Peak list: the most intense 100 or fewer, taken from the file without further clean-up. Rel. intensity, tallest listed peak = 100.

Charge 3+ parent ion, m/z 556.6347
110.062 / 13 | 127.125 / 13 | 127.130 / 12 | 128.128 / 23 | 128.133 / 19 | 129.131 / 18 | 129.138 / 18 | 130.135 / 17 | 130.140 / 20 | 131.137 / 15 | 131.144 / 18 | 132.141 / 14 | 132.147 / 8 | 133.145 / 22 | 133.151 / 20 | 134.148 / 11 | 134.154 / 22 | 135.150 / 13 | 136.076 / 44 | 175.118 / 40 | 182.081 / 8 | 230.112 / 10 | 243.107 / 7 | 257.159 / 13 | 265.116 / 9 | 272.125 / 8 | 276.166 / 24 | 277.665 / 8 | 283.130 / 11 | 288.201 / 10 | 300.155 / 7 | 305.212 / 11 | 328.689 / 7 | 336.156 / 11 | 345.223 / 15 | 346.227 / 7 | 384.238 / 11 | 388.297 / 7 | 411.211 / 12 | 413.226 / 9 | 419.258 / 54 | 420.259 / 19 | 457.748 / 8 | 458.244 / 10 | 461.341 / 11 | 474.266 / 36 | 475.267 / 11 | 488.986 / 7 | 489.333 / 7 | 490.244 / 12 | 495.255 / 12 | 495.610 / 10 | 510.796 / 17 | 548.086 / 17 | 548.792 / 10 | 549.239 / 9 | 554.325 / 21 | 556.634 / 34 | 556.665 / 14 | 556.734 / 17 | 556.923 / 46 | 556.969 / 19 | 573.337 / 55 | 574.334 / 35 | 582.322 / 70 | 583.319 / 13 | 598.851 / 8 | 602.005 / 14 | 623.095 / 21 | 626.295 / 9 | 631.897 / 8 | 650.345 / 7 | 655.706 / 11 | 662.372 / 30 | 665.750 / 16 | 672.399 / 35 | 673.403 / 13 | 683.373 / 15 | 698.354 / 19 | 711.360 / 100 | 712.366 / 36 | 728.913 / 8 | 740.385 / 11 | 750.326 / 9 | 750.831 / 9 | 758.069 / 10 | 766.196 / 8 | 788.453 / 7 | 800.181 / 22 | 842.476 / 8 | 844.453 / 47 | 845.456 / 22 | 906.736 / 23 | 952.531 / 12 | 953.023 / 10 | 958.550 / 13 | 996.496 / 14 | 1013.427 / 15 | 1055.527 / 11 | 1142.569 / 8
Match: [TMTpro]-NYELGDVVEAVR
How sure: near certain, 99%
Chemical formula: C67[13C]7H119N17[15N]2O24
Calculated monoisotopic mass: 1666.8851 Da
Error: -1.7 ppm
Share of listed intensity explained: 58%
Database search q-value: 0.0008
Species: Homo sapiens
Measured neutral mass: 1666.882 Da
Residues whose order the peaks leave open: G5-D6, A10-V11
Assignments: y1 at 175.118, y3 at 345.223, y4 at 474.266, y5 at 573.337, y6 at 672.399, y8 at 844.453, b1 at 419.258, b2 at 582.322, b3 at 711.360, b6 at 996.496, y2-NH3 at 257.159, a2 at 554.325, a3 at 683.373, precursor+++ at 556.634, int GDV at 272.125, int ELG at 300.155, Imm-Y at 136.076, whole tag at 305.212, tag reporter at 127.125, tag reporter at 127.130, tag reporter at 128.128, tag reporter at 128.133, tag reporter at 129.131, tag reporter at 129.138, tag reporter at 130.135, tag reporter at 130.140, tag reporter at 131.137, tag reporter at 131.144, tag reporter at 132.141, tag reporter at 132.147, tag reporter at 133.145, tag reporter at 133.151, tag reporter at 134.148, tag reporter at 134.154, tag reporter at 135.150, y3 M+1 at 346.227, b1 M+1 at 420.259, y4 M+1 at 475.267, b2 M+1 at 583.319, y6 M+1 at 673.403, b3 M+1 at 712.366, y8 M+1 at 845.456

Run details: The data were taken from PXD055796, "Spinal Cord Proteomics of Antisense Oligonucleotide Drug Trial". The sample derives from Homo sapiens. Sample details: run type: fraction series; material: spinal cord tissue; extract: high-pH reversed-phase peptide fraction; fraction: 55. Proteins were subjected to digestion with trypsin. Setup: Orbitrap Astral, HCD.